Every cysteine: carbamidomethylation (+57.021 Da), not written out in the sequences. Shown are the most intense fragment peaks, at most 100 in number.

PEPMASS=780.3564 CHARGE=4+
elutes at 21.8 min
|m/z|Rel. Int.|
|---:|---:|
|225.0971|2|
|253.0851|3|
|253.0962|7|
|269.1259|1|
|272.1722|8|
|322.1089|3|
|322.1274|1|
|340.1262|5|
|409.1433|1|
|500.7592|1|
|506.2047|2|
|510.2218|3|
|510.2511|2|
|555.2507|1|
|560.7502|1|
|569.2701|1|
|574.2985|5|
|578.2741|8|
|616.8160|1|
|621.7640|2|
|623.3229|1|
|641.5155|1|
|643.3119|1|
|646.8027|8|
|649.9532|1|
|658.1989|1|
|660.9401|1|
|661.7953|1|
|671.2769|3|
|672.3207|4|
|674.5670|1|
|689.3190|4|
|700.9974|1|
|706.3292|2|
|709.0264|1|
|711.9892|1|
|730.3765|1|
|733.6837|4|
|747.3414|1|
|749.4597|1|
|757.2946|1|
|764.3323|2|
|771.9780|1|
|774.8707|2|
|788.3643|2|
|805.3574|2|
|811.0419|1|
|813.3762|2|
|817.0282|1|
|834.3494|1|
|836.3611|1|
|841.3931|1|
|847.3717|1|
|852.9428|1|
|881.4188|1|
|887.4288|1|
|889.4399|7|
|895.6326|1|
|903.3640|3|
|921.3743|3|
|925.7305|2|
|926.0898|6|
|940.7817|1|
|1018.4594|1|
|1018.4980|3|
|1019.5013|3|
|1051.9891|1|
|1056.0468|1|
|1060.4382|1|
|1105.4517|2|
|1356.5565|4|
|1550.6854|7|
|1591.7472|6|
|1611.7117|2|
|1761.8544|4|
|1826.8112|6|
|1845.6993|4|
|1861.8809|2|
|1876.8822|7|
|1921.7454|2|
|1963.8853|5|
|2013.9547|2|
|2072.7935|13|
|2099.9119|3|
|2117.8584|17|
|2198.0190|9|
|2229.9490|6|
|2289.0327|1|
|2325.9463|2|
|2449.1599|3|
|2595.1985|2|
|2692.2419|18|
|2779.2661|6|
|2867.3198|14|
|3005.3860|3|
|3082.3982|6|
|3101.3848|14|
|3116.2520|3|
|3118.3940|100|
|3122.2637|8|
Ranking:
* DHSSPFYSPSHN(+0.98)GLLADHHESLDNDVAR (0.98)
Formula: C133H192N40O48 | Theoretical neutral mass: 3117.3813 Da | Precursor mass error: +4.9 ppm | Matched intensity: 57% | Backbone bonds with an ion: 18 of 27 | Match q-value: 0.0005 | Protein: PALM2-AKAP2 fusion protein (Pakap, O54931) | Location: 220-247 | Species: Mus musculus | Order taken from the database: D1-H2, G13-L14, L15-D17, S21-L22, N24-R28
Peak annotations: y5 574.2985; y6 689.3190; y8 889.4399; y9 1018.4980; y10++ 578.2741; y11++ 646.8027; y14 1591.7472; y16 1761.8544; y16++ 881.4188; y17 1876.8822; y18 2013.9547; y19+++ 700.9974; y20 2198.0190; y23 2595.1985; y24 2692.2419; y25 2779.2661; b2 253.0962; b3 340.1262; b6 671.2769; b7 834.3494; b8 921.3743; b10 1105.4517; b11++ 621.7640; b14++ 764.3323; b17 1826.8112; b18 1963.8853; b20 2229.9490; y10-H2O++ 569.2701; b3-H2O 322.1089; b4-H2O 409.1433; b5-H2O 506.2047; b8-H2O 903.3640; b16-H2O++ 847.3717; a2 225.0971; precursor 3118.3940; y9 iso1 1019.5013

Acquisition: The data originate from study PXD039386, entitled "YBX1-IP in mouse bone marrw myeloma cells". Organism: Mus musculus. Conditions of this sample: material: bone marrow myeloma cells; treatment: immunoprecipitation with anti-YBX1 antibody; extract: YBX1 immunoprecipitate, in-gel trypsin digest. Cleaved with trypsin. Note that the data were acquired on Q Exactive HF with CID fragmentation.